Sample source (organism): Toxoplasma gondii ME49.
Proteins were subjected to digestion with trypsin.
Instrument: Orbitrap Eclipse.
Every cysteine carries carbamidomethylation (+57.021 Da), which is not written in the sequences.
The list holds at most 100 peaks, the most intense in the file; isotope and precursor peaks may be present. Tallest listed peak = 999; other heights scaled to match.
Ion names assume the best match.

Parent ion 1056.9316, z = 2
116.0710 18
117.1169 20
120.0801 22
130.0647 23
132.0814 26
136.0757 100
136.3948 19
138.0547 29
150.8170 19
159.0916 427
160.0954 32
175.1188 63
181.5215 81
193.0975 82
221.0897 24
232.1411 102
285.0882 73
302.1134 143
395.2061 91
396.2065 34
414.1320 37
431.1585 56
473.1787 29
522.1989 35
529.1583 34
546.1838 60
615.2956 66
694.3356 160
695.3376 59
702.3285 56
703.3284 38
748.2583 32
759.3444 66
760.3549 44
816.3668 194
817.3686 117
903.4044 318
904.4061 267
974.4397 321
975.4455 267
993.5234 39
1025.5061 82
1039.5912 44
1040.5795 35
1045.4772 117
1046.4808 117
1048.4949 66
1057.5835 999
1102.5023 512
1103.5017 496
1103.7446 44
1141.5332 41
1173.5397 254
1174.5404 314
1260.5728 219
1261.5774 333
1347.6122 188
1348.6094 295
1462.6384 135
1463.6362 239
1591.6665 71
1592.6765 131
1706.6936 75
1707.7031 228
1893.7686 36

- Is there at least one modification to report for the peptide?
  Nope.

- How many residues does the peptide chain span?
  21 residues long.

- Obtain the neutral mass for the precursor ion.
  Mass (neutral) 2111.849 Da, computed as (m/z − 1.00728) × 2.

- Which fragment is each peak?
  y1 +R (175.1188) | y2 +G (232.1411) | y3 +Y (395.2061) | y5 +GY (615.2956) | y6 +S (702.3285) | y7 +G (759.3444) | y8 +G (816.3668) | y9 +S (903.4044) | y10 +A (974.4397) | y11 +A (1045.4772) | y12 +G (1102.5023) | y13 +A (1173.5397) | y14 +S (1260.5728) | y15 +S (1347.6122) | y16 +D (1462.6384) | y17 +E (1591.6665) | y18 +D (1706.6936) | b2 +GY (221.0897) | b4 +WD (522.1989) | b6-H2O (748.2583) | a2 (193.0975) | int WD (302.1134) | int WDE (431.1585) | int WDED (546.1838) | immonium Y (136.0757) | immonium W (159.0916) | immonium W 13C (160.0954) | y3 13C (396.2065) | y6 13C (703.3284) | y8 13C (817.3686) | y9 13C (904.4061) | y10 13C (975.4455) | y11 13C (1046.4808) | y12 13C (1103.5017) | y13 13C (1174.5404) | y14 13C (1261.5774) | y15 13C (1348.6094) | y16 13C (1463.6362) | y17 13C (1592.6765)

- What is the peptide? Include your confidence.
  GYWDEDSSAGAASGGSGYYGR
Est. probability: 0.99

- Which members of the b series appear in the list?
  b2 and b4.

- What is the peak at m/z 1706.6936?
  mz=1706.6936; ion=y18; description=the last 18 residues (DEDSSAGAASGGSGYYGR), charge 1+